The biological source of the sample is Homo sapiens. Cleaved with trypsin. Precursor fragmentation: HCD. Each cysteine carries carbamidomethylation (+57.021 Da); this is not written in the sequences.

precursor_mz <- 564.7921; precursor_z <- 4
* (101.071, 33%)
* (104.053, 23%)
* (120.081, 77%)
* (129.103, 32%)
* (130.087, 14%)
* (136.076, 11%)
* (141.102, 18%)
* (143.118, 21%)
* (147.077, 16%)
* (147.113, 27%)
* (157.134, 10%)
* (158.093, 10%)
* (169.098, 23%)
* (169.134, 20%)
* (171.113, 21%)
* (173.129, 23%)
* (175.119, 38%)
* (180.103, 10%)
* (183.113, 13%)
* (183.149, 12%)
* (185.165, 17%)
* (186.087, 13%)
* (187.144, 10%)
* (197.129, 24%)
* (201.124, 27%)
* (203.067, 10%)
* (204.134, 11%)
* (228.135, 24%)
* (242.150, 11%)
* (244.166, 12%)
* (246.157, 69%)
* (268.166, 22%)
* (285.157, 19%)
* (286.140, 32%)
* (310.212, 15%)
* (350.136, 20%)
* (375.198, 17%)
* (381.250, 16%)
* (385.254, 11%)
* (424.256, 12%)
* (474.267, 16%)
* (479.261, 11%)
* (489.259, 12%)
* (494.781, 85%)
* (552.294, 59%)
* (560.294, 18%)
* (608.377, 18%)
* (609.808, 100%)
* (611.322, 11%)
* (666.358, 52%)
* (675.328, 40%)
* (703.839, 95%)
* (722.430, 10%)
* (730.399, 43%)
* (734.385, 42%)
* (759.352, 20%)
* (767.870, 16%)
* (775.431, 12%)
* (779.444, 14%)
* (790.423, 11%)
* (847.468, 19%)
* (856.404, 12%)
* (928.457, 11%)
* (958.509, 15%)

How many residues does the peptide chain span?
Length: 21 residues.

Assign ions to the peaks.
175.12 [y1], 246.16 [y2], 375.20 [y3], 474.27 [y4], 775.43 [y7], 494.78 [y9^2+], 552.29 [y10^2+], 609.81 [y11^2+], 675.33 [y12^2+], 703.84 [y13^2+], 767.87 [y14^2+], 169.10 [b2], 268.17 [b3], 381.25 [b4], 608.38 [b6], 158.09 [y1-NH3], 759.35 [y14-NH3^2+], 141.10 [a2], 560.29 [precursor-H2O^4+], 169.13 [int. PV-CO], 186.09 [int. QG], 197.13 [int. PV], 228.14 [int. LN], 310.21 [int. PVL], 424.26 [int. PVLN], 101.07 [imm Q], 104.05 [imm M]

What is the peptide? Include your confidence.
APVLNLNQGMDN(+0.98)GRSTLVEAR
ID confidence: 99%

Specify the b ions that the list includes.
b2, b3, b4 and b6.

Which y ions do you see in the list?
y1, y2, y3, y4, y7, y9, y10, y11, y12, y13 and y14.